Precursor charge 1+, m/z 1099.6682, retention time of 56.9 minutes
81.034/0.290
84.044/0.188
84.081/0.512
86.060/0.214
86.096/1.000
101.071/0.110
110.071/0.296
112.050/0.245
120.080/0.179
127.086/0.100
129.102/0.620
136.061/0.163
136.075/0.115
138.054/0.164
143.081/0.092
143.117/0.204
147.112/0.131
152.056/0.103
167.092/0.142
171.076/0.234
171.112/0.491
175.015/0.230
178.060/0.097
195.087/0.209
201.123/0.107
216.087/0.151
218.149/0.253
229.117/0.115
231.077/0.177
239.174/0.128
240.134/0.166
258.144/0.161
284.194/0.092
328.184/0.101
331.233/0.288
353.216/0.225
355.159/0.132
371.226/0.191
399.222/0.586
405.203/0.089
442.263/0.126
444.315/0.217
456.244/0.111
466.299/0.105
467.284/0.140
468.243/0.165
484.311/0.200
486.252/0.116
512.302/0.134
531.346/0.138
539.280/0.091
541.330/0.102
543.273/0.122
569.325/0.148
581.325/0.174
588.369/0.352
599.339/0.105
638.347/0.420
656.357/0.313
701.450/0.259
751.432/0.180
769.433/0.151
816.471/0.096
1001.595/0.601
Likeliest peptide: AVLDLGSLLAK - near certain
PTMs: none | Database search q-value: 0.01 | Order taken from the database: A1-V2
Marked peaks: 147.112 is y1 | 218.149 is y2 | 331.233 is y3 | 444.315 is y4 | 531.346 is y5 | 588.369 is y6 | 701.450 is y7 | 816.471 is y8 | 171.112 is b2 | 284.194 is b3 | 399.222 is b4 | 512.302 is b5 | 569.325 is b6 | 656.357 is b7 | 769.433 is b8 | 129.102 is y1-H2O | 638.347 is b7-H2O | 751.432 is b8-H2O | 143.117 is a2 | 371.226 is a4 | 484.311 is a5 | 541.330 is a6 | 240.134 is internal-LGS-H2O | 258.144 is internal-LGS | 328.184 is internal-VLD | 84.081 is Imm-K-NH3 | 86.096 is Imm-L/I

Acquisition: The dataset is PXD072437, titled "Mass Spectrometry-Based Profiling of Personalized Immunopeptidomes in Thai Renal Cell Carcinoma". Derived from Homo sapiens. Sample conditions: material: kidney tumour tissue; clinical group: renal cell carcinoma; extract: HLA class I immunopeptides (W6/32 immunoprecipitation); fraction: 8. Proteolytic digestion was not part of the sample preparation. The mass spectrometer was Q Exactive HF.